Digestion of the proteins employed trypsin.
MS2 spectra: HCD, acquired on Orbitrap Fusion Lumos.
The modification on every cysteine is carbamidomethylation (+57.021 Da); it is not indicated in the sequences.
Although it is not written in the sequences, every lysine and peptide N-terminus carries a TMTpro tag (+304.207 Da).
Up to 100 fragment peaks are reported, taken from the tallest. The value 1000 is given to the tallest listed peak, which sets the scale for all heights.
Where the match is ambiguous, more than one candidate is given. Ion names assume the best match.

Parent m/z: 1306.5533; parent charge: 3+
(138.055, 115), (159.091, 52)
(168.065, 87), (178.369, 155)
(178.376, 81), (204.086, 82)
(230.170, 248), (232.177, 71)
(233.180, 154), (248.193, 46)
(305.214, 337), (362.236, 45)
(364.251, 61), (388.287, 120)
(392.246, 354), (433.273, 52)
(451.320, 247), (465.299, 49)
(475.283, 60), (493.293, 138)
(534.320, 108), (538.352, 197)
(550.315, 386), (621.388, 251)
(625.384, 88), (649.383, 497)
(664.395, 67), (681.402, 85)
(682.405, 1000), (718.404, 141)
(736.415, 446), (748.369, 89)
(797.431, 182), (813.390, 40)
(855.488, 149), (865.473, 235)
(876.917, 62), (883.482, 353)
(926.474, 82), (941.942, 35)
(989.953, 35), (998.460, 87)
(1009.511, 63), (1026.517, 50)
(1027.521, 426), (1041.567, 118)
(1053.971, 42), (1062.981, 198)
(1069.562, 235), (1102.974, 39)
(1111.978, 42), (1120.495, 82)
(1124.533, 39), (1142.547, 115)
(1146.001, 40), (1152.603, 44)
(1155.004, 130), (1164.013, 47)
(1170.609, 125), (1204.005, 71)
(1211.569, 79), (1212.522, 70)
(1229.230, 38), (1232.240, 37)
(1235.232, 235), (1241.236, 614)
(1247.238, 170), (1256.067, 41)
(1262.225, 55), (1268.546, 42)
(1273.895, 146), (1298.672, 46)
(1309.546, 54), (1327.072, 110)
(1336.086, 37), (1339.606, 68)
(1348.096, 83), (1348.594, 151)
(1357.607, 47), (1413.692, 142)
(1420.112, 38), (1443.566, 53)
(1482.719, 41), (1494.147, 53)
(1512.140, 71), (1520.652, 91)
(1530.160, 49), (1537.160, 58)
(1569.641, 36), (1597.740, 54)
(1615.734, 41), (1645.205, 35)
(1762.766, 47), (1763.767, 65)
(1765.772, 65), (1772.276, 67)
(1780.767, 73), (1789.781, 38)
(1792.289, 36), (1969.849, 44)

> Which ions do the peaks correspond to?
y4+: 682.405
b4+: 649.383
b5+: 736.415
y7+: 1027.521
b3+: 550.315
b1+: 392.246
b6+: 883.482
whole tag: 305.214
a4+: 621.388
y1+: 451.320
b7+: 1069.562
b6-H2O+: 865.473
y16-H3PO4++: 1062.981
y2+: 538.352
y5+: 797.431
a6+: 855.488
prec-H3PO4+++: 1273.895
b10+: 1413.692
b5-H2O+: 718.404
b2+: 493.293
b8+: 1170.609
a7+: 1041.567
y8+: 1142.547
y11-H3PO4++: 748.369
y3+: 625.384
y15-H3PO4++: 998.460
y17-H3PO4++: 1120.495
y6+: 926.474
y9-H3PO4+: 1211.569
y18-H3PO4++: 1204.005
b23-H3PO4++: 1512.140
y4-H2O+: 664.395
y7-H2O+: 1009.511
y13-H3PO4++: 876.917
a1+: 364.251
b2-H2O+: 475.283
y9+: 1309.546
b12-H3PO4+: 1597.740
immonium W: 159.091
a2+: 465.299
b9+: 1298.672
b8-H2O+: 1152.603
y16++: 1111.978
b11-H3PO4+: 1482.719
b19-H3PO4++: 1256.067
y8-H2O+: 1124.533
y16-H2O++: 1102.974
b24-H3PO4++: 1569.641

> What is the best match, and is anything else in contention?
STGVSFWTQDS[Phospho]DENEQERQS[Phospho]DTEDGSSK (confidence 98%)

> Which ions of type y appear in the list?
y1, y2, y3, y4, y5, y6, y7, y8, y9 and y16.